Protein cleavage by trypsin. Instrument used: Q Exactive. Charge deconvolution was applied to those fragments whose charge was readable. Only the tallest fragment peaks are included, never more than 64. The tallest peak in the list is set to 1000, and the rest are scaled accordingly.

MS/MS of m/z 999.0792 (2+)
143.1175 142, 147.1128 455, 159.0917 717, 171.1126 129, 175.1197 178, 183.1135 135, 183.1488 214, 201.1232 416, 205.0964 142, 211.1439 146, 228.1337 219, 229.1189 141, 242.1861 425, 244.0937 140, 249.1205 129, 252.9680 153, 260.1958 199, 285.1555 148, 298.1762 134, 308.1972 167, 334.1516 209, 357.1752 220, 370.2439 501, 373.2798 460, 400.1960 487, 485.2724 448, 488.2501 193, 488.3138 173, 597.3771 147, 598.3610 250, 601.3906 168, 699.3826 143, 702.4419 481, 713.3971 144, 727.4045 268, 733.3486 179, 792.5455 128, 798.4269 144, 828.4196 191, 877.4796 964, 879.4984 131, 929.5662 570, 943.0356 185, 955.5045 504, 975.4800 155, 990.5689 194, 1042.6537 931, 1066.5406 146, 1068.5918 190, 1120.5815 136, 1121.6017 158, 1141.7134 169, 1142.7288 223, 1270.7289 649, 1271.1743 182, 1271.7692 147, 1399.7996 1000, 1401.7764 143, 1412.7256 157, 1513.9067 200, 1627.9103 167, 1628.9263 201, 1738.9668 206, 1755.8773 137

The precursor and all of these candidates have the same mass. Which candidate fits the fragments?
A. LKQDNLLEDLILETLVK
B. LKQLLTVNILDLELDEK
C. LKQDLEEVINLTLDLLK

Answer: C (LKQDLEEVINLTLDLLK). How many b and y ions does each candidate match? 6 for A, 4 for B and 18 for C.

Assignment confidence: 0.99
Peak assignments: [(147.1128, "y1"), (201.1232, "int. DL-CO"), (228.1337, "int. IN"), (229.1189, "int. DL"), (242.1861, "b2"), (244.0937, "int. QD"), (260.1958, "y2"), (357.1752, "int. QDL"), (370.2439, "b3"), (373.2798, "y3"), (485.2724, "b4"), (488.3138, "y4"), (598.3610, "b5"), (601.3906, "y5"), (702.4419, "y6"), (727.4045, "b6"), (929.5662, "y8"), (955.5045, "b8"), (990.5689, "precursor-NH3^2+"), (1042.6537, "y9"), (1068.5918, "b9"), (1141.7134, "y10"), (1399.7996, "y12"), (1627.9103, "y14"), (1628.9263, "y14 isotope"), (1738.9668, "y15-NH3")]